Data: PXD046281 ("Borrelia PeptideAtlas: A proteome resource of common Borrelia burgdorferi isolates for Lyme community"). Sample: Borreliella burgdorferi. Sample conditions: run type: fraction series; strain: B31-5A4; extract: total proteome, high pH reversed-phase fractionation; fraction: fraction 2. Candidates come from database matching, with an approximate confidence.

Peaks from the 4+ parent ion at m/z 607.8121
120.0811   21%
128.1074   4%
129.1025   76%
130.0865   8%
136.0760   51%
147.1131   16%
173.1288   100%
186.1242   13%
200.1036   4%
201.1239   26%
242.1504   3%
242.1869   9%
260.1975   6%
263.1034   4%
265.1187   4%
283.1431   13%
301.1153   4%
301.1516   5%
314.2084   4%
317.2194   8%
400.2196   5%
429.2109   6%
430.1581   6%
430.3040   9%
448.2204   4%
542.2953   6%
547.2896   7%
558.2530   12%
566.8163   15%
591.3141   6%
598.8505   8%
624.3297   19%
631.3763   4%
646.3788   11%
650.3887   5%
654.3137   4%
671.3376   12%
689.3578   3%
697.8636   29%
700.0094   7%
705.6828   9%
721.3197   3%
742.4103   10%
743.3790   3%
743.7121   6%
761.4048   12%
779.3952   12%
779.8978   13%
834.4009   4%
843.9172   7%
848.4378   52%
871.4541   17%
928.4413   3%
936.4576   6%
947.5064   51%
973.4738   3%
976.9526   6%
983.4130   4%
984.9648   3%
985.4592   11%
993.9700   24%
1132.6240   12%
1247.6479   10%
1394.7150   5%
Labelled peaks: 147.1131 = y1 +K, 260.1975 = y2 +I, 317.2194 = y3 +G, 430.3040 = y4 +L, 646.3788 = y6 +SE, 761.4048 = y7 +D, 848.4378 = y8 +S, 947.5064 = y9 +V, 1132.6240 = y11 +GK, 566.8163 = y11²⁺, 1247.6479 = y12 +D, 624.3297 = y12²⁺, 1394.7150 = y13 +F, 697.8636 = y13²⁺, 779.3952 = y14²⁺ +Y, 843.9172 = y15²⁺ +E, 936.4576 = y17²⁺ +GQ, 993.9700 = y18²⁺ +N(deam), 705.6828 = y19³⁺ +K, 743.3790 = y20³⁺ +I, 201.1239 = b2 +SI, 314.2084 = b3 +I, 742.4103 = b7, 871.4541 = b8 +E, 129.1025 = y1-H2O, 130.0865 = y1-NH3, 242.1869 = y2-H2O, 984.9648 = y18-H2O²⁺, 985.4592 = y18-NH3²⁺, 173.1288 = a2, 186.1242 = GK internal, 263.1034 = FD internal, 301.1153 = N(deam)GQ internal, 301.1516 = KN(deam)G internal, 400.2196 = DGKV internal, 429.2109 = KN(deam)GQ internal, 430.1581 = N(deam)GQE internal, 448.2204 = FDGK internal, 120.0811 = immonium F, 136.0760 = immonium Y, 743.7121 = y20³⁺ 13C, 779.8978 = y14²⁺ 13C
Ranking:
#1 SIIKN(deam)GQEYFDGKVSDSELGIK - 99%
Precursor error: +1.0 ppm
Share of listed intensity explained: 85%
Bonds covered: 17 of 21
Stretches of unproven order: S1-I2, G6-Q7, G12-K13, S17-E18